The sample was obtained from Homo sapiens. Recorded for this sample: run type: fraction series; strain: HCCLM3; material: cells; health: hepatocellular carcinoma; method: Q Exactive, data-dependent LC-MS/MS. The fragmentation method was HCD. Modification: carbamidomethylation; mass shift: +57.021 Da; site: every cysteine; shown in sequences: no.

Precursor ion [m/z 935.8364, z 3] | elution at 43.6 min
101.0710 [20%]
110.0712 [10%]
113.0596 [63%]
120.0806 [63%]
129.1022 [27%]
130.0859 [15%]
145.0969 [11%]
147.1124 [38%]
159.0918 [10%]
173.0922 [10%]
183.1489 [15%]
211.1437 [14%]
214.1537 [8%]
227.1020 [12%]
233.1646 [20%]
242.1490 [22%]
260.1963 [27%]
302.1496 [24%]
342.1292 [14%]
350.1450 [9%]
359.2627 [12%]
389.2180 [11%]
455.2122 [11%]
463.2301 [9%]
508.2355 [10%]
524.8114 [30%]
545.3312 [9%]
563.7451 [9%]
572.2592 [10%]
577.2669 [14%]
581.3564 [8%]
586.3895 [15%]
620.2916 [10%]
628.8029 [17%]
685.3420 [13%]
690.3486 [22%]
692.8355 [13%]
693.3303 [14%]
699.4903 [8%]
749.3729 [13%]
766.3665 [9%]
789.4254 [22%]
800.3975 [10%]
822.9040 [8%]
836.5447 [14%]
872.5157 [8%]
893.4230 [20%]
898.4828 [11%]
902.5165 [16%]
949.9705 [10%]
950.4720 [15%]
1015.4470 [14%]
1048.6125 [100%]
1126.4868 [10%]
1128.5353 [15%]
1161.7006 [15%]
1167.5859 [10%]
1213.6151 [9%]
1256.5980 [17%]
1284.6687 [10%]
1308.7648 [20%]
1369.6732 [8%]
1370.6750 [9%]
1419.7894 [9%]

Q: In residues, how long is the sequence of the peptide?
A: Residue count: 24.

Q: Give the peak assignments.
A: 101.0710 [Q immonium] | 110.0712 [H immonium] | 120.0806 [F immonium] | 129.1022 [y1-H2O+] | 130.0859 [y1-NH3+] | 147.1124 [y1+] | 183.1489 [a2+] | 211.1437 [b2+] | 214.1537 [IQ-CO internal] | 227.1020 [PE internal] | 242.1490 [IQ internal] | 260.1963 [y2+] | 342.1292 [PED internal] | 350.1450 [PDH internal] | 359.2627 [y3+] | 389.2180 [IQF internal] | 455.2122 [b4+] | 463.2301 [LPDH internal] | 508.2355 [b9++] | 524.8114 [y9++] | 581.3564 [y10++] | 586.3895 [y5+] | 620.2916 [b11-NH3++] | 628.8029 [b11++] | 685.3420 [b12++] | 699.4903 [y6+] | 749.3729 [b13++] | 822.9040 [b14++] | 836.5447 [y7+] | 1015.4470 [b9+] | 1048.6125 [y9+] | 1128.5353 [b10+] | 1161.7006 [y10+] | 1167.5859 [b20++] | 1256.5980 [b11+] | 1308.7648 [y11+] | 1369.6732 [b12+] | 1370.6750 [b12+ iso1] | 1419.7894 [y12-NH3+]

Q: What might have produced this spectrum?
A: LPEDSTKEDIQIQFLPDHINIVLK [99%]

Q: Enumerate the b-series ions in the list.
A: b2, b4, b9, b10, b11, b12, b13, b14 and b20.

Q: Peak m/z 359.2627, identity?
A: What appears at m/z 359.2627 is y3+, namely the last 3 residues (VLK), charge 1+.

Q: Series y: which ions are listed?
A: y1, y2, y3, y5, y6, y7, y9, y10 and y11.